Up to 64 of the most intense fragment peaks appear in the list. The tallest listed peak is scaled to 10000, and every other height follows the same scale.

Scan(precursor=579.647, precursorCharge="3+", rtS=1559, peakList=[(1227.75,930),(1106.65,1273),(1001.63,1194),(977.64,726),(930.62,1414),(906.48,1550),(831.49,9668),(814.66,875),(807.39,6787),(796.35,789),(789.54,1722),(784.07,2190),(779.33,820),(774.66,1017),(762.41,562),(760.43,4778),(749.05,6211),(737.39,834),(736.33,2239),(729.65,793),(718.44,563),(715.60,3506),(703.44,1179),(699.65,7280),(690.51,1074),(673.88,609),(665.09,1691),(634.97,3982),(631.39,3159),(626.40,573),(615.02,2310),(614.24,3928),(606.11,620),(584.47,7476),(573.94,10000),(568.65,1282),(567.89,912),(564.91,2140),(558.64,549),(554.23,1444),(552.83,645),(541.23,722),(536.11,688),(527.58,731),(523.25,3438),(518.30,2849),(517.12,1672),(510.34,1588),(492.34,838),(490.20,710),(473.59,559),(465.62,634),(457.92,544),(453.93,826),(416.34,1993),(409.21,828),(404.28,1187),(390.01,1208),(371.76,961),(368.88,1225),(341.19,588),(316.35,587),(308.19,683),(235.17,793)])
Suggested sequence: (+57.02)-LHTTPEAVAELNTRK [80%] or LH(+57.02)TTPEAVAELNTRK [10%]
Localization is not certain.
Measured neutral mass: 1735.919 Da
Fragment ions for the first candidate:
- b2, 308.19
- y5^2, 316.35
- b6^2, 368.88
- y3, 404.28
- b3, 409.21
- y7^2, 416.34
- b8^2, 453.93
- b4-H2O or y9-H2O^2, 492.34
- b4, 510.34
- y4, 518.30
- y14^3, 523.25
- b10^2, 554.23
- parent-H2O^3, 573.94
- y11^2, 614.24
- y5, 631.39
- y12^2, 665.09
- y13^2, 715.60
- b6, 736.33
- b6 isotope, 737.39
- y6, 760.43
- y14^2, 784.07
- b7, 807.39
- y7, 831.49
- b8, 906.48
- y8, 930.62
- b9, 977.64
- y9, 1001.63
- b10, 1106.65
- y11, 1227.75

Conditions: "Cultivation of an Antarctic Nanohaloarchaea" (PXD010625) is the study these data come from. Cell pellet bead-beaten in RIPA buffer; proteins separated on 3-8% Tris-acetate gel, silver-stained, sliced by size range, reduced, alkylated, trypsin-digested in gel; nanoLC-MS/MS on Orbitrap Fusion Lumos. The protease here was trypsin. Source instrument: Orbitrap Fusion Lumos. Fragment tolerance: 0.5 m/z.